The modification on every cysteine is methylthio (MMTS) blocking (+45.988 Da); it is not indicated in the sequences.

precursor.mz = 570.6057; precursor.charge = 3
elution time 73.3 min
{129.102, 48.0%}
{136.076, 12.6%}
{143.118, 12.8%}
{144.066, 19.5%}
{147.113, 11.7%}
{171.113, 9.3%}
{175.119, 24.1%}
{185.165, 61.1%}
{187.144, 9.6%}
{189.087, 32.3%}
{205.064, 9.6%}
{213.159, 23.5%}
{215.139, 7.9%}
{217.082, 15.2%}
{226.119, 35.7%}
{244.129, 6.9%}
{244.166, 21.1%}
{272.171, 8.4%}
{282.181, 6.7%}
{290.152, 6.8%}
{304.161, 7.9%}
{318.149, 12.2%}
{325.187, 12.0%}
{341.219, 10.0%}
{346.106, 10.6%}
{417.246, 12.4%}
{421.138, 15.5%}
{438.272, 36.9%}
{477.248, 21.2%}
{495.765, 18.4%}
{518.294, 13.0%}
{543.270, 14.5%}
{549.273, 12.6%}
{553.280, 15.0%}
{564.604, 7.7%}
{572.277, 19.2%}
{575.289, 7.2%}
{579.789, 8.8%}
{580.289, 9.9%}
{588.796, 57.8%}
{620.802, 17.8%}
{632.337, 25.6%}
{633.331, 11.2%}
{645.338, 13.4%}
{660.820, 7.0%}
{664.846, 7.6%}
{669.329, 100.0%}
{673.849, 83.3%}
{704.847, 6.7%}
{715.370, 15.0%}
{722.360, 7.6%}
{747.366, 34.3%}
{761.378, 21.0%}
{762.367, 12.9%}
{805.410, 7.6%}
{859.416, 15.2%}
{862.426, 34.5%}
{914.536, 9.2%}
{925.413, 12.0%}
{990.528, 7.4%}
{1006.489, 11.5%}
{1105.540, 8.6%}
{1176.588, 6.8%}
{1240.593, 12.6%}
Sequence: DTM[Oxidation]GIADKTENTLER (prob. 99%)
Theoretical neutral mass: 1708.7938 Da
Share of listed intensity explained: 49%
Cleavages seen: 13 of 14
From protein: PHD finger protein 3 (PHF3, Q92576)
Observed mass: 1708.795 Da
Explained peaks: 175.119 y1 | 304.161 y2 | 417.246 y3 | 518.294 y4 | 632.337 y5 | 761.378 y6 | 862.426 y7 | 990.528 y8 | 495.765 y8++ | 1105.540 y9 | 553.280 y9++ | 1176.588 y10 | 588.796 y10++ | 645.338 y11++ | 673.849 y12++ | 747.366 y13++ | 217.082 b2 | 421.138 b4 | 579.789 y10-H2O++ | 580.289 y10-NH3++ | 664.846 y12-H2O++ | 715.370 y13-CH4SO++ | 346.106 b3-H2O | 189.087 a2 | 549.273 prec-CH4SO+++ | 564.604 prec-H2O+++ | 143.118 internal GI-CO | 171.113 internal GI | 187.144 internal TL-CO | 205.064 internal M[Oxidation]G | 215.139 internal TL | 244.129 internal DK | 318.149 internal M[Oxidation]GI

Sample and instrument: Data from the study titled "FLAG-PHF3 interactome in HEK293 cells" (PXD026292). The sample originates from Homo sapiens. Conditions of this sample: strain: HEK293T; material: cells (anti-FLAG immunoprecipitate); time: 48 h after transfection. enzyme=trypsin. Acquisition details: instrument Q Exactive, fragmentation HCD.